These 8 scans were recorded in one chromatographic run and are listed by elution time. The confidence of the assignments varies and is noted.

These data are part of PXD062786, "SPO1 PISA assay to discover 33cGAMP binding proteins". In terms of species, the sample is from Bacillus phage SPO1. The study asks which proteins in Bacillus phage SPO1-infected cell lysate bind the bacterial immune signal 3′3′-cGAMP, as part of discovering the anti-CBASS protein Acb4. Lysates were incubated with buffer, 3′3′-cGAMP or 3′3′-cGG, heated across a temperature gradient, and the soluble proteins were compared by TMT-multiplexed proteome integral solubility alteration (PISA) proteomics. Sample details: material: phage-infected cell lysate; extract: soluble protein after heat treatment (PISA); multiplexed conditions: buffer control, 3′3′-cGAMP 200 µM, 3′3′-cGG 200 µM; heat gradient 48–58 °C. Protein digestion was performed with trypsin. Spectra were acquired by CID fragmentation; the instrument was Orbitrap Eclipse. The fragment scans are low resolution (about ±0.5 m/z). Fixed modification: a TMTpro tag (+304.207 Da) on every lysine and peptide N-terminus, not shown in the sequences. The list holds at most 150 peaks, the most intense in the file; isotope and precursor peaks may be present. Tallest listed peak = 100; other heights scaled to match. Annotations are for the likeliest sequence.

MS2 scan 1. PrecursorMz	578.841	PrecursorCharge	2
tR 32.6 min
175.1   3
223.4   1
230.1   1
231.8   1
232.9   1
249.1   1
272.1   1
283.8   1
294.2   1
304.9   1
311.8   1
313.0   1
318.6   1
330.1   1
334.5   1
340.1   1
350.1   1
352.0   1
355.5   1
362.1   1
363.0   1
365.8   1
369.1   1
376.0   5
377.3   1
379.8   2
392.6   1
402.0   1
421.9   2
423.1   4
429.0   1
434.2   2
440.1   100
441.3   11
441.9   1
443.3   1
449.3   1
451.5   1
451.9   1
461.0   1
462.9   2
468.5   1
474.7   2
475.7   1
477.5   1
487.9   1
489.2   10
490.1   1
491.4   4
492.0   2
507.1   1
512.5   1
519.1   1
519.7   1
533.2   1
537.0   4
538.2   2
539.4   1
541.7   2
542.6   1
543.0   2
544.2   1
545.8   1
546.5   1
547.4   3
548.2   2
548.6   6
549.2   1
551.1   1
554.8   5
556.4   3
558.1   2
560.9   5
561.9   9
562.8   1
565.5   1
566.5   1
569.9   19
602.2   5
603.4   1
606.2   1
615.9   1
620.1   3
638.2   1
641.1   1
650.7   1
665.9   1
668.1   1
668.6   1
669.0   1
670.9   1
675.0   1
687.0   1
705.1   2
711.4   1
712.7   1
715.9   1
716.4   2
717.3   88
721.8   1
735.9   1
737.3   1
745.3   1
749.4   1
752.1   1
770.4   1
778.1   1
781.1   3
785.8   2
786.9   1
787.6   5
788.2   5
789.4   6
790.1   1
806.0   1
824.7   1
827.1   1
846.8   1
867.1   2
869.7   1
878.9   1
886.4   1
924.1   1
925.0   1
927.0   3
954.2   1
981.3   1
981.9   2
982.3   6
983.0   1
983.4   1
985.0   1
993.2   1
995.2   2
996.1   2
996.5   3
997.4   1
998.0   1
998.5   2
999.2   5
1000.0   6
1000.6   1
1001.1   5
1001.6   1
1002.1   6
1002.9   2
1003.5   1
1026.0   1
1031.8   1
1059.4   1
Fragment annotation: y1 at 175.1, y4 at 440.1, b1 at 376.0, b2 at 489.2, b3 at 602.2, b4 at 717.3, b5 at 788.2, b7 at 982.3, prec-18(2+) at 569.9, y4 M+1 at 441.3, b2 M+1 at 490.1
What it could be:
  ALIN(+0.98)AGHR - firm, 98%
Modifications: deamidation on N4 | Chemical formula: C44[13C]7H86N14[15N]2O14 | Calculated monoisotopic mass: 1155.6685 Da | Share of listed intensity explained: 55%

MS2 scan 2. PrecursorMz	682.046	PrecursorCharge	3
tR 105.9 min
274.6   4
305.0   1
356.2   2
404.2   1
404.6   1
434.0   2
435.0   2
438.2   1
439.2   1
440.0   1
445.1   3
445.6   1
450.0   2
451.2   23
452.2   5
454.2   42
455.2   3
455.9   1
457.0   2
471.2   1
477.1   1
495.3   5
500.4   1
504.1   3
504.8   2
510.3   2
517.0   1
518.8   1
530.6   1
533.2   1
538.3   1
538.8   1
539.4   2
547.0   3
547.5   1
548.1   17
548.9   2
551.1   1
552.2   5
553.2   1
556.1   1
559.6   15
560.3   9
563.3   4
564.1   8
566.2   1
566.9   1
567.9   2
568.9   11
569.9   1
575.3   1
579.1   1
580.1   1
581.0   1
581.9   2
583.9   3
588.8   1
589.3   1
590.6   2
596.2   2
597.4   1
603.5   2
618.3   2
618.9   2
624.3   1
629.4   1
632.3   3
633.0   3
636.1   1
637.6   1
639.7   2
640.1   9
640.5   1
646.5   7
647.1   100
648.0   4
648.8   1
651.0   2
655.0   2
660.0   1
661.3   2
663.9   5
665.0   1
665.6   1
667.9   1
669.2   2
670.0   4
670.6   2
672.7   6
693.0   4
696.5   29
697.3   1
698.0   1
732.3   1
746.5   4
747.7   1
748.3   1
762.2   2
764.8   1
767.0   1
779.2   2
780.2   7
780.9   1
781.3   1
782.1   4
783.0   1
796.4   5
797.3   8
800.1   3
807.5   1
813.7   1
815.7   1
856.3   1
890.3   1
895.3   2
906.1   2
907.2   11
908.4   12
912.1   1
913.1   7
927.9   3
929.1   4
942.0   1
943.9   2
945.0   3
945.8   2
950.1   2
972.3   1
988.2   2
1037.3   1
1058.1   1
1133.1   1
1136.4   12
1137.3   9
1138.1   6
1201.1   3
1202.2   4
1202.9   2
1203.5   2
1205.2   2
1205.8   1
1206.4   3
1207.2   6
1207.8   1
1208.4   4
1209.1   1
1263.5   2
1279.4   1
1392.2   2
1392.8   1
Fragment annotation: y1 at 451.2, y2 at 552.2, y5 at 907.2, y5(2+) at 454.2, y11(2+) at 796.4, b6(2+) at 504.1, b7 at 1136.4, b7(2+) at 568.9, b7-18(2+) at 559.6, y2 M+1 at 553.2
What it could be:
  FVQQVTEPEETK via the M+1 peak - firm, 99%
Modifications: only the fixed ones | Chemical formula: C79[13C]14H149N17[15N]4O29 | Calculated monoisotopic mass: 2042.1181 Da | Share of listed intensity explained: 22%

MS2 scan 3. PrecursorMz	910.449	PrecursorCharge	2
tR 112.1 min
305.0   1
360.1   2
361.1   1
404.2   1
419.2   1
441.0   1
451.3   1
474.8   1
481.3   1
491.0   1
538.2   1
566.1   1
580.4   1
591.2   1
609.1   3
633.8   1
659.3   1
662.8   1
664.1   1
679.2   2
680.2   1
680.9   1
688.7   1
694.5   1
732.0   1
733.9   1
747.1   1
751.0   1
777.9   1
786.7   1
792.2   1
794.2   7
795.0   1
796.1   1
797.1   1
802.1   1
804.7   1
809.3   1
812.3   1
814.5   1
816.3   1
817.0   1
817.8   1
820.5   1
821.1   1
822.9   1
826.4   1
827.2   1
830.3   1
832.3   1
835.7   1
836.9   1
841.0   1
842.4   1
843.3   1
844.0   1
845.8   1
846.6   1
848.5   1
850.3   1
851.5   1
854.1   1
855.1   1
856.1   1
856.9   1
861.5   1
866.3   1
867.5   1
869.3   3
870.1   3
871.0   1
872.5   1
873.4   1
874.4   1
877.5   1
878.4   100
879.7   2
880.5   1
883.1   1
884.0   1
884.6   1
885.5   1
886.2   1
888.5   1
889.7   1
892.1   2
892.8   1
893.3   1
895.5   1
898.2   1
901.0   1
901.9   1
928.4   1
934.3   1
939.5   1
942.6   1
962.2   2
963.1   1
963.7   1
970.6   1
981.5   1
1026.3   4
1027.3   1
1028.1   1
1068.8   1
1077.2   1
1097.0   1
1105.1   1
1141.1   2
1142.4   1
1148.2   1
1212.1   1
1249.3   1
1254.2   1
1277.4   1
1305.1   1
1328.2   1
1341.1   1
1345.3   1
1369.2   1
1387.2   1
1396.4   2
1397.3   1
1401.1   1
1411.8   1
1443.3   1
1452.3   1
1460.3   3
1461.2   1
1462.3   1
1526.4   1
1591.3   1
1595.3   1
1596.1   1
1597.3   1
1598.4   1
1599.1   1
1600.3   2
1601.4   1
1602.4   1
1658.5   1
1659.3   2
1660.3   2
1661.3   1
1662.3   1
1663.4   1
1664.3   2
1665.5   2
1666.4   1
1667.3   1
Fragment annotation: y3 at 360.1, y8 at 1026.3, b4 at 794.2, y3 M+1 at 361.1, b4 M+1 at 795.0, y8 M+1 at 1027.3
What it could be:
  NFIDM(+15.99)QYLDANR - tentative, 50%

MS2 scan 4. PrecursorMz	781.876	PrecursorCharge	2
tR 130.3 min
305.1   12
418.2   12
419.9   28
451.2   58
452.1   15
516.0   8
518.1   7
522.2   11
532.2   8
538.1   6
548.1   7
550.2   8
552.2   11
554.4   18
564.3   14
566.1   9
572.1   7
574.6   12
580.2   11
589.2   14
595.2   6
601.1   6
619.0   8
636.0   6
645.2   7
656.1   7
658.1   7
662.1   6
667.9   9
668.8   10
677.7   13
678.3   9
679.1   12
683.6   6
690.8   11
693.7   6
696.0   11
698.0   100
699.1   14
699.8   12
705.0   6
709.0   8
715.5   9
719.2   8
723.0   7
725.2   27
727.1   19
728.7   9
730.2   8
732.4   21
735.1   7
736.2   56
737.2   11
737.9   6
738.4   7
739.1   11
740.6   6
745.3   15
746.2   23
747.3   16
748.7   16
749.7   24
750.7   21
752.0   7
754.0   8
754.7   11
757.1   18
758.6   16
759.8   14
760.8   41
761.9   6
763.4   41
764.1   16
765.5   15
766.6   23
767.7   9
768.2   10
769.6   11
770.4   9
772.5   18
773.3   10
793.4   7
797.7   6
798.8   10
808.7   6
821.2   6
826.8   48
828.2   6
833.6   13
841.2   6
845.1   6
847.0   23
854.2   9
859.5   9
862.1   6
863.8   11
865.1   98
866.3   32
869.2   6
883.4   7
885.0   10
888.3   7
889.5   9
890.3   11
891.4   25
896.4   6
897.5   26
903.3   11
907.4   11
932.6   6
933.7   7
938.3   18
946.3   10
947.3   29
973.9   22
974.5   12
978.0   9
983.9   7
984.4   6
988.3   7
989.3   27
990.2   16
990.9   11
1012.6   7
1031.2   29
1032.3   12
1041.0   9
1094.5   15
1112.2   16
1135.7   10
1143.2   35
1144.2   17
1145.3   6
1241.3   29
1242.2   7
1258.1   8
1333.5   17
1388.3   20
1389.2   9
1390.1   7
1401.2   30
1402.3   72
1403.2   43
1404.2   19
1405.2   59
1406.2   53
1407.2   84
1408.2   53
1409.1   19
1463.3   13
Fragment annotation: y5 at 589.2, y6 at 736.2, y7 at 865.1, y9 at 1143.2, b1 at 419.9, b3 at 698.0, b6 at 1031.2, b8 at 1241.3, b3 M+1 at 699.1, y6 M+1 at 737.2, y7 M+1 at 866.3, b6 M+1 at 1032.3, y9 M+1 at 1144.2, b8 M+1 at 1242.2
What it could be:
  DM(+31.99)DEFGPIFR - good, 85%
Modifications: dioxidation on M2 | Chemical formula: C63[13C]7H104N14[15N]2O22S | Calculated monoisotopic mass: 1561.7407 Da | Share of listed intensity explained: 19% | From protein: Gp28 (28, B6V2L4)

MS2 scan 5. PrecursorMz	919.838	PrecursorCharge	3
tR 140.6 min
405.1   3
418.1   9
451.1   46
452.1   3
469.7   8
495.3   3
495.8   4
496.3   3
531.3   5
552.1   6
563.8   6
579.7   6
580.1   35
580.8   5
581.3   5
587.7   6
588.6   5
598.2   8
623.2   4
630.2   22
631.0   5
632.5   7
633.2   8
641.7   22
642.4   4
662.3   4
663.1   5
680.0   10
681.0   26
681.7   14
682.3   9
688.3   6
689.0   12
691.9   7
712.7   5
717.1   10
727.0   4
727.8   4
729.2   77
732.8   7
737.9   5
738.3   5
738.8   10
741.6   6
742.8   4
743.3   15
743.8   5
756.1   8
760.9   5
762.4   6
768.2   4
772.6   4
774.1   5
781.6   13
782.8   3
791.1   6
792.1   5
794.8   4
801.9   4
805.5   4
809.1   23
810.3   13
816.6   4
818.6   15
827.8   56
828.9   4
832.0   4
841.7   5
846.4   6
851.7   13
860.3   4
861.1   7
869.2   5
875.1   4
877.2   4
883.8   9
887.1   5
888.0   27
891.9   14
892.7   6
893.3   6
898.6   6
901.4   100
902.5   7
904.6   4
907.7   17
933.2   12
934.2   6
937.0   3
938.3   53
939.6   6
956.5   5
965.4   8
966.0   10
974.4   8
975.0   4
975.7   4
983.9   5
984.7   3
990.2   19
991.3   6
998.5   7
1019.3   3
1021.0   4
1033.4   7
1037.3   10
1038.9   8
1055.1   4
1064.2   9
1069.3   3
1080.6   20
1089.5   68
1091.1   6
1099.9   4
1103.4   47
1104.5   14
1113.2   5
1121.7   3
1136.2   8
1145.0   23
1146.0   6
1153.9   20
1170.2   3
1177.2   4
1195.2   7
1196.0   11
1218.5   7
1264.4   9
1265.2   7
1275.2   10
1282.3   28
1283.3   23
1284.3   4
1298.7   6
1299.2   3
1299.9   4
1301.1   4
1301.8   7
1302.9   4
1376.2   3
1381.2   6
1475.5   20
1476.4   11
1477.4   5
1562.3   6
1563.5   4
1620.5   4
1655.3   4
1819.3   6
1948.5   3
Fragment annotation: y1 at 451.1, y2 at 580.1, y3 at 681.0, y4 at 809.1, y5 at 938.3, y5(2+) at 469.7, y6 at 1037.3, y9 at 1282.3, y9(2+) at 641.7, y13(2+) at 827.8, y17(2+) at 1021.0, y18(2+) at 1064.2, b1 at 418.1, b2 at 531.3, b3 at 630.2, b4 at 717.1, b6 at 933.2, b7 at 990.2, b8 at 1103.4, b9 at 1218.5, b10 at 1275.2, b11(2+) at 689.0, b12 at 1475.5, b12(2+) at 738.8, b13(2+) at 781.6, b19(2+) at 1089.5, b20(2+) at 1153.9, y3-18 at 663.1, y6-18 at 1019.3, y9-18 at 1264.4, y13-18(2+) at 818.6, b12-18(2+) at 729.2, b15-18(2+) at 851.7, b16-18(2+) at 901.4, b17-18(2+) at 966.0, b19-18(2+) at 1080.6, b20-18(2+) at 1145.0, y1 M+1 at 452.1, b3 M+1 at 631.0, b6 M+1 at 934.2, b7 M+1 at 991.3, b8 M+1 at 1104.5, y9-18 M+1 at 1265.2, y9 M+1 at 1283.3, b12 M+1 at 1476.4
What it could be:
  ILVSSEGIN(+0.98)GTVSGTVEQTEK - fair, 80%

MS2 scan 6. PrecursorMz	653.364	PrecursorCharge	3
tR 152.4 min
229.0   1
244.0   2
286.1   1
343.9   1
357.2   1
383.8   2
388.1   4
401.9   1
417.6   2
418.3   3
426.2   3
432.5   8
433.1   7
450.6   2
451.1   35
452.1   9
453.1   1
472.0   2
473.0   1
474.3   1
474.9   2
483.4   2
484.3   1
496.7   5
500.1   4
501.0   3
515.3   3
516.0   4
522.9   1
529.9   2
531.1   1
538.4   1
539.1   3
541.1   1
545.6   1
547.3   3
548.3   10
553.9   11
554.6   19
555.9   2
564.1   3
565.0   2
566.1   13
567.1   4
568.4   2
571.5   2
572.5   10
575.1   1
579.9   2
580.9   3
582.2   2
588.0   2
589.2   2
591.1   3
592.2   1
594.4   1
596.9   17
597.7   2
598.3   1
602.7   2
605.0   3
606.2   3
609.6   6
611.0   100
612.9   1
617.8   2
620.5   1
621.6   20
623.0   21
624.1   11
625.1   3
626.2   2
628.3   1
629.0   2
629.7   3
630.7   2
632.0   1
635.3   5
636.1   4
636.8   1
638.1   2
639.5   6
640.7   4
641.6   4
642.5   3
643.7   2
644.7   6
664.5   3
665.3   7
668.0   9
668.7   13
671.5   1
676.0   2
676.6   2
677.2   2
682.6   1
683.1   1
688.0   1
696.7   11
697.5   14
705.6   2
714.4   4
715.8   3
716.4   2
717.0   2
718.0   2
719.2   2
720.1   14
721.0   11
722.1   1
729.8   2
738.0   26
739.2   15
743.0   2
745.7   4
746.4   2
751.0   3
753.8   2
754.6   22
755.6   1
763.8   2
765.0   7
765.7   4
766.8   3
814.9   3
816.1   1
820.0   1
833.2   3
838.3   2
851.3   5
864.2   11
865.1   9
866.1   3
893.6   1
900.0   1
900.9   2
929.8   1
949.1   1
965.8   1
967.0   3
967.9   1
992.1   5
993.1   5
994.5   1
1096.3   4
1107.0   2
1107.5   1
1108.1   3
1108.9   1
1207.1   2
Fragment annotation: y1 at 451.1, y2 at 566.1, y3 at 623.0, y4 at 738.0, y6(2+) at 483.4, y8(2+) at 596.9, b2 at 580.9, b5 at 864.2, b6 at 992.1, b7(2+) at 554.6, b8(2+) at 611.0, b9(2+) at 668.7, b10(2+) at 696.7, b11(2+) at 754.6, y4-18 at 720.1, y5-18 at 833.2, y1 M+1 at 452.1, y2 M+1 at 567.1, y3 M+1 at 624.1, y4 M+1 at 739.2
What it could be:
  LM(+31.99)LAVQDIDGDK - good, 85%
Modifications: dioxidation on M2 | Chemical formula: C72[13C]14H146N16[15N]4O28S | Calculated monoisotopic mass: 1957.0687 Da | Share of listed intensity explained: 48% | From protein: Gp17.2 (17.2, B6V2R6)

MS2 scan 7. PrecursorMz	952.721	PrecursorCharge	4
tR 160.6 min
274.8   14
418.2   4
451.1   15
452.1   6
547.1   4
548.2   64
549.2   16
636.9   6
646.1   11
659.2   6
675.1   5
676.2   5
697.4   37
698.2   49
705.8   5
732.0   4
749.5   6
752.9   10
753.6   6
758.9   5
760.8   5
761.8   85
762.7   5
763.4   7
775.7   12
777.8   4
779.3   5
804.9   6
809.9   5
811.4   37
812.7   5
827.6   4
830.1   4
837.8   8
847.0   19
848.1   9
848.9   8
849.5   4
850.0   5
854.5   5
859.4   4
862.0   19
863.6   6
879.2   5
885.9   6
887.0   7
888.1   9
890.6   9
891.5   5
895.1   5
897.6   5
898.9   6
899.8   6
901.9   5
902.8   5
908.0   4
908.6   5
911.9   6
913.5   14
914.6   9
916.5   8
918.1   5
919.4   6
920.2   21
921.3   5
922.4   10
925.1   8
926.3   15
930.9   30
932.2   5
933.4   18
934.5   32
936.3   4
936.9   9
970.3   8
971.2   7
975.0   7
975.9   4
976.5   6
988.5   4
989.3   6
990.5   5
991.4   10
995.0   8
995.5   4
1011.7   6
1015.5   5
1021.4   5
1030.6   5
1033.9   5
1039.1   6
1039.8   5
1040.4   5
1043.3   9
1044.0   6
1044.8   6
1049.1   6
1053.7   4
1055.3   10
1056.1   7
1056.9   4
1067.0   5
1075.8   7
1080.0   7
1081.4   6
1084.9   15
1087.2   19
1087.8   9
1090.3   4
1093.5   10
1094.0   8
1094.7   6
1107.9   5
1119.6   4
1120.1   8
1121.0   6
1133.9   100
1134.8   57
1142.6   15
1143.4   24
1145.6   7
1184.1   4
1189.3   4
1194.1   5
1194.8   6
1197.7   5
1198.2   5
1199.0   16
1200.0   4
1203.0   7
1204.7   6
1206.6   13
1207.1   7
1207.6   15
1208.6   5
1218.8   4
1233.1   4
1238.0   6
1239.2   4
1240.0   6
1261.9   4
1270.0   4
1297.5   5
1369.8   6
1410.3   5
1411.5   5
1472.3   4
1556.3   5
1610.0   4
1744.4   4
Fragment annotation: y1 at 451.1, y2 at 548.2, y2(2+) at 274.8, y3 at 676.2, y8 at 1297.5, y9(2+) at 698.2, y10(2+) at 761.8, y11(2+) at 811.4, y12(2+) at 862.0, y13(2+) at 926.3, y14(2+) at 991.4, y15(2+) at 1055.3, y18(2+) at 1199.0, b3 at 646.1, b6 at 933.4, b16(2+) at 1043.3, b17(2+) at 1093.5, b18(2+) at 1143.4, b18-18(2+) at 1133.9, y1 M+1 at 452.1, y2 M+1 at 549.2
What it could be:
  DLISSLM(+15.99)NSESAEEEETVQPEVTYEQPK via the M+1 peak - firm, 98%
Modifications: oxidation on M7 | Chemical formula: C150[13C]14H262N34[15N]4O62S | Calculated monoisotopic mass: 3805.8589 Da | Share of listed intensity explained: 36%

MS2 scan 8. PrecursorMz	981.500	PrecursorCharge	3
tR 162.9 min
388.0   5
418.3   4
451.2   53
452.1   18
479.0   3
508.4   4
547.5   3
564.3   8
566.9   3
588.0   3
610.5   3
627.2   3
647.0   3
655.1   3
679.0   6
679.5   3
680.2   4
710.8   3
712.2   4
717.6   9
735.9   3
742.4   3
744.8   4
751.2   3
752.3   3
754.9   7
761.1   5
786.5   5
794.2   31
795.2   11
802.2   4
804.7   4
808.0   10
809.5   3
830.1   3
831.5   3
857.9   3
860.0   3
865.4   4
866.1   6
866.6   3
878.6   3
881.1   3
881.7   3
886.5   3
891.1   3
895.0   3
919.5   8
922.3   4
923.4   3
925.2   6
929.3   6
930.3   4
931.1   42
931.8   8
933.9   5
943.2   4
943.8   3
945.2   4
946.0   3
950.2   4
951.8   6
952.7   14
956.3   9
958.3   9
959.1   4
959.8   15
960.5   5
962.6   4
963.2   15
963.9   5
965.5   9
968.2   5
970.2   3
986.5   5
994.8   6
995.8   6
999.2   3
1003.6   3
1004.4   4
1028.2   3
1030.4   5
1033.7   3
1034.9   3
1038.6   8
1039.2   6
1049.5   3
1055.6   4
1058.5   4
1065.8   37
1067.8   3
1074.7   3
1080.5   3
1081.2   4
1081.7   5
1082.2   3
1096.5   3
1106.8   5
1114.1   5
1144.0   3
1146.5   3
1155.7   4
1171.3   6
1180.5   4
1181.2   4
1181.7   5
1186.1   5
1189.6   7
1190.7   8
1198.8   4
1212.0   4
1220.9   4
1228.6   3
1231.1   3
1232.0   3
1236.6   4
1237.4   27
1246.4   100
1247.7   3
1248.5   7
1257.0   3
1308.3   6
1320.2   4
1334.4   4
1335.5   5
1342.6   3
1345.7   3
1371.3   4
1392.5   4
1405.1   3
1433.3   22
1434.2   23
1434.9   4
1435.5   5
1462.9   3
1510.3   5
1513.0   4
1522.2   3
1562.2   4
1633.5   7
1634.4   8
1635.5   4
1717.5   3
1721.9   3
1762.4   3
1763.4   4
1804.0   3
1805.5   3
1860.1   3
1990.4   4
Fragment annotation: y1 at 451.2, y2 at 564.3, y4 at 794.2, y5 at 865.4, b2 at 479.0, b10 at 1334.4, b11 at 1433.3, b11(2+) at 717.6, b15(2+) at 931.1, b21(2+) at 1246.4, b13-18(2+) at 808.0, b18-18(2+) at 1065.8, a7 at 958.3, b21-18(2+) or b21-17(2+) at 1237.4, y1 M+1 at 452.1, y4 M+1 at 795.2, b11 M+1 at 1434.2
What it could be:
  SSFGTSDFSNVSLQVESADDIK via the M+1 peak - firm, 98%
Modifications: only the fixed ones | Chemical formula: C115[13C]14H203N27[15N]4O46 | Calculated monoisotopic mass: 2940.4850 Da | Share of listed intensity explained: 41%